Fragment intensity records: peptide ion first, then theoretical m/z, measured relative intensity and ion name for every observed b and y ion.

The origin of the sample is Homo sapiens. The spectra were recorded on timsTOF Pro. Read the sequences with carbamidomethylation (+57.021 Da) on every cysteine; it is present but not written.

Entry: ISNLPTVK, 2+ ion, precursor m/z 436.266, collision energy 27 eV
315.166;92 b3 / 347.229;62 y3 / 444.282;64 y4
557.366;59 y5 / 671.409;67 y6 / 725.419;71 b7
758.441;100 y7

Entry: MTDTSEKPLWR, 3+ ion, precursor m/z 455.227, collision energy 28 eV
233.095;47 b2 / 350.219;44 y5^2 / 361.198;49 y2
474.282;37 y3 / 566.293;31 y9^2 / 571.335;100 y4
616.817;52 y10^2 / 699.430;58 y5 / 828.473;27 y6
915.505;39 y7 / 1016.552;35 y8 / 1131.579;26 y9

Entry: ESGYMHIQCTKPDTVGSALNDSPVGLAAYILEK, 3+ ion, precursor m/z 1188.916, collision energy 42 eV
389.239;60 y3 / 568.207;45 b5 / 807.461;45 y7
874.393;58 b15^2 / 920.545;58 y8 / 977.567;30 y9
1009.544;100 y20^2 / 1115.584;42 y22^2 / 1179.631;7 y23^2
1196.531;63 b22^2 / 1375.747;40 y13

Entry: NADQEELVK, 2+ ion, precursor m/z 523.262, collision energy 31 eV
246.181;19 y2 / 301.114;19 b3 / 359.265;15 y3
488.308;38 y4 / 558.215;10 b5 / 617.350;15 y5
687.258;14 b6 / 745.409;77 y6 / 800.342;6 b7
860.436;100 y7 / 931.473;62 y8

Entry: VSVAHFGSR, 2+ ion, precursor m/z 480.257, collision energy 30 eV
319.172;53 y3 / 466.241;61 y4 / 494.272;38 b5
603.300;100 y5 / 674.337;96 y6 / 773.405;51 y7
860.437;59 y8

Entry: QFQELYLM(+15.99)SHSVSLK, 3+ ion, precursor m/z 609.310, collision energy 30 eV
670.388;32 y6 / 757.420;100 y7 / 809.383;52 b6
904.456;41 y8 / 922.467;83 b7

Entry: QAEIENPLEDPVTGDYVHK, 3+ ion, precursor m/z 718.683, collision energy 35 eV
329.146;38 b3 / 410.203;60 y7^2 / 442.230;34 b4
508.264;43 y9^2 / 546.303;33 y4 / 565.777;69 y10^2
571.272;33 b5 / 661.330;64 y5 / 685.315;73 b6
718.352;31 y6 / 735.367;83 y13^2 / 782.368;48 b7
792.389;15 y14^2 / 819.400;100 y7 / 856.910;56 y15^2
895.452;30 b8 / 918.468;13 y8 / 1015.521;77 y9
1130.548;44 y10 / 1139.521;29 b10 / 1236.574;36 b11
1259.590;40 y11

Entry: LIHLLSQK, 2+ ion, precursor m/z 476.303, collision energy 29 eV
362.203;77 y3 / 364.234;76 b3 / 475.287;88 y4
588.372;82 y5 / 677.434;100 b6 / 725.430;63 y6
805.493;35 b7 / 838.515;86 y7

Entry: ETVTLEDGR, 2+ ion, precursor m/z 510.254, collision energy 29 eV
431.214;55 b4 / 476.210;46 y4 / 589.294;29 y5
690.342;100 y6 / 789.410;30 y7

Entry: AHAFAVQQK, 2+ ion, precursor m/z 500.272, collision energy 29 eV
209.103;60 b2 / 280.140;90 b3 / 403.230;92 y3
427.209;55 b4 / 498.246;82 b5 / 502.298;73 y4
573.336;40 y5 / 597.314;16 b6 / 720.404;94 y6
725.373;100 b7 / 791.441;60 y7

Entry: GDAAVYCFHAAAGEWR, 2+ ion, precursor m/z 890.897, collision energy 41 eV
315.130;58 b4 / 414.198;30 b5 / 547.262;30 y4
577.262;40 b6 / 618.299;100 y5 / 689.337;6 y6
760.374;34 y7 / 897.433;71 y8 / 1021.420;32 b9
1044.501;51 y9 / 1092.457;18 b10 / 1204.532;55 y10
1367.595;47 y11 / 1537.700;40 y13

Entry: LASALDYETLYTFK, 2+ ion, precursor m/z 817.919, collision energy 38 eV
272.160;44 b3 / 558.292;60 y4 / 571.309;62 b6
734.372;100 b7 / 772.424;68 y6 / 901.467;6 y7
1064.530;51 y8 / 1179.557;25 y9 / 1292.641;18 y10

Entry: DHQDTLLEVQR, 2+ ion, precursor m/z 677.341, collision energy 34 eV
253.093;100 b2 / 303.178;37 y2 / 381.152;23 b3
402.246;32 y3 / 496.179;34 b4 / 531.289;76 y4
597.226;17 b5 / 644.373;59 y5 / 710.310;51 b6
757.457;37 y6 / 823.394;35 b7 / 858.504;54 y7
952.437;34 b8 / 973.531;46 y8 / 1051.505;18 b9
1101.590;47 y9

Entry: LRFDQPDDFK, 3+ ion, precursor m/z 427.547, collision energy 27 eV
294.181;52 y2 / 417.261;74 b3 / 524.235;55 y4
532.288;97 b4 / 584.275;51 y9^2 / 621.288;100 y5
660.346;30 b5